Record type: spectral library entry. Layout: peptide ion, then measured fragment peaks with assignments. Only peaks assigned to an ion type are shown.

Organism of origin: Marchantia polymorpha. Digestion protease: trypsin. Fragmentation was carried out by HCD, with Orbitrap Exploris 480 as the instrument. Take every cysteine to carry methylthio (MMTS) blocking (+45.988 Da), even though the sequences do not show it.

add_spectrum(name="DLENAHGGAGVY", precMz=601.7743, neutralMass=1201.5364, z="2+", MZ=[136.076, 182.081, 201.123, 229.118, 323.146, 380.167, 452.187, 543.240, 652.303, 660.310, 680.299, 737.320, 794.342, 837.380, 845.391, 865.379, 894.404, 904.386, 905.376, 922.401, 974.428, 993.473, 1021.469], intensity=[77, 100, 72, 17, 7, 10, 5, 9, 11, 5, 16, 11, 12, 7, 4, 18, 9, 6, 11, 80, 6, 17, 17], annotation=["immonium Y", "y1", "a2", "b2", "internal NAH", "internal NAHG", "internal ENAH", "b5", "a6", "y7", "b6", "b7", "b8", "a9", "y9", "b9", "a10", "b10-H2O", "b10-NH3", "b10", "y10", "a11", "b11"])
Match probability: 0.99

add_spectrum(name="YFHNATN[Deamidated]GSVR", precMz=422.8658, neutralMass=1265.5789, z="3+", MZ=[120.081, 136.075, 145.060, 158.092, 173.055, 175.119, 224.114, 252.109, 257.140, 257.159, 260.086, 274.187, 281.624, 283.143, 285.134, 317.141, 323.147, 361.219, 399.176, 400.230, 418.240, 430.186, 448.197, 469.724, 470.213, 478.729, 515.256, 516.239, 533.266, 543.262, 545.212, 562.240, 605.285, 616.306, 633.276, 634.318, 687.342, 705.351, 801.385, 819.393], intensity=[11, 100, 4, 7, 3, 21, 3, 12, 5, 4, 3, 10, 6, 8, 26, 3, 4, 14, 10, 3, 55, 2, 14, 5, 7, 5, 7, 11, 72, 3, 3, 11, 3, 3, 8, 10, 3, 4, 6, 13], annotation=["immonium F", "immonium Y", "internal GS", "y1-NH3", "internal N[Deamidated]G", "y1", "internal HN-CO", "internal HN", "internal FH-CO", "y2-NH3", "internal N[Deamidated]GS", "y2", "b4 2+", "a2", "internal FH", "b5 2+", "internal HNA", "y3", "internal FHN", "y4-H2O", "y4", "b3-H2O", "b3", "y9-H2O 2+", "y9-NH3 2+", "y9 2+", "y5-H2O", "y5-NH3", "y5", "y10-H2O 2+", "b4-NH3", "b4", "a5", "y6-H2O", "b5", "y6", "y7-H2O", "y7", "y8-H2O", "y8"])
Match probability: 0.99

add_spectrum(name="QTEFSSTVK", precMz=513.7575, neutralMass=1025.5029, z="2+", MZ=[120.080, 129.102, 130.086, 147.113, 212.102, 213.087, 246.181, 329.217, 347.228, 434.259, 504.752, 521.292, 668.360, 763.325, 779.390, 797.403, 898.446], intensity=[93, 67, 52, 91, 23, 25, 38, 20, 19, 34, 76, 100, 81, 16, 26, 57, 19], annotation=["immonium F", "y1-H2O", "y1-NH3", "y1", "b2-H2O", "b2-NH3", "y2", "y3-H2O", "y3", "y4", "precursor-H2O 2+", "y5", "y6", "b7-H2O", "y7-H2O", "y7", "y8"])
Match probability: 0.99

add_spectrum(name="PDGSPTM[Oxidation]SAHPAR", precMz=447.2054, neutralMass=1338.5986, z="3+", MZ=[145.060, 171.112, 173.055, 175.119, 181.097, 185.092, 199.107, 213.087, 240.637, 242.076, 246.156, 260.087, 270.108, 326.182, 329.146, 339.129, 343.208, 357.139, 361.190, 393.189, 411.713, 434.707, 443.712, 460.240, 480.266, 483.234, 492.239, 526.748, 535.755, 537.228, 551.303, 620.325, 621.779, 638.335, 641.270, 721.373, 785.372, 822.419, 886.418, 919.472, 983.471], intensity=[6, 16, 14, 27, 4, 43, 13, 29, 7, 4, 5, 6, 13, 9, 5, 7, 100, 14, 7, 8, 7, 5, 14, 35, 40, 9, 48, 4, 4, 9, 21, 4, 5, 51, 5, 36, 18, 28, 19, 21, 10], annotation=["internal GS", "internal PT-CO", "internal DG", "y1", "internal PT-H2O", "a2", "internal PT", "b2", "y4 2+", "internal DGS-H2O", "y2", "internal DGS", "b3", "y3-NH3", "a4", "b4-H2O", "y3", "b4", "y7-CH4SO 2+", "y7 2+", "y8-CH4SO 2+", "y8-H2O 2+", "y8 2+", "y9-CH4SO 2+", "y4", "y9-H2O 2+", "y9 2+", "y10-H2O 2+", "y10 2+", "b6-H2O", "y5", "y6-H2O", "y12 2+", "y6", "internal PTM[Oxidation]SAH", "y7-CH4SO", "y7", "y8-CH4SO", "y8", "y9-CH4SO", "y9"])
Match probability: 0.99